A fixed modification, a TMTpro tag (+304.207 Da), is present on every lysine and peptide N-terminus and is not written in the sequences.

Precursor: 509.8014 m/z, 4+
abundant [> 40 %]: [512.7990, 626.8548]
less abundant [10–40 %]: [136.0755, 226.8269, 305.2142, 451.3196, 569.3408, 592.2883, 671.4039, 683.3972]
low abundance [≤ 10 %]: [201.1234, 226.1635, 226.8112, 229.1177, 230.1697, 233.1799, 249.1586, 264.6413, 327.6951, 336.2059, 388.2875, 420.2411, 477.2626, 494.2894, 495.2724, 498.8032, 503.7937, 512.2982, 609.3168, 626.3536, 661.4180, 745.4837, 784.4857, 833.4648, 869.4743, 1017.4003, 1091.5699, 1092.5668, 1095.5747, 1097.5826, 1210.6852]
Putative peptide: DGN[Deamidated]KLDLYGK (high, 99%)
PTMs: deamidation on N3
Precursor error: -0.3 ppm
Intensity explained: 81%
Bond coverage: 8 of 9
Order taken from the database: Y8-G9
What each peak is: 626.8548 -> b6^2 | 512.7990 -> b4^2 | 136.0755 -> immonium Y | 671.4039 -> y3 | 683.3972 -> b7^2 | 451.3196 -> y1 | 592.2883 -> b3 | 305.2142 -> whole tag | 569.3408 -> b5^2 | 503.7937 -> b4-18^2 | 420.2411 -> b1 | 477.2626 -> b2 | 661.4180 -> internal N[Deamidated]KL | 229.1177 -> internal LD | 226.1635 -> y1^2 | 336.2059 -> y3^2 | 784.4857 -> y4 | 201.1234 -> internal LD-28 | 327.6951 -> y3-17^2

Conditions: The protease used was trypsin. The mass spectrometer was Orbitrap Fusion Lumos.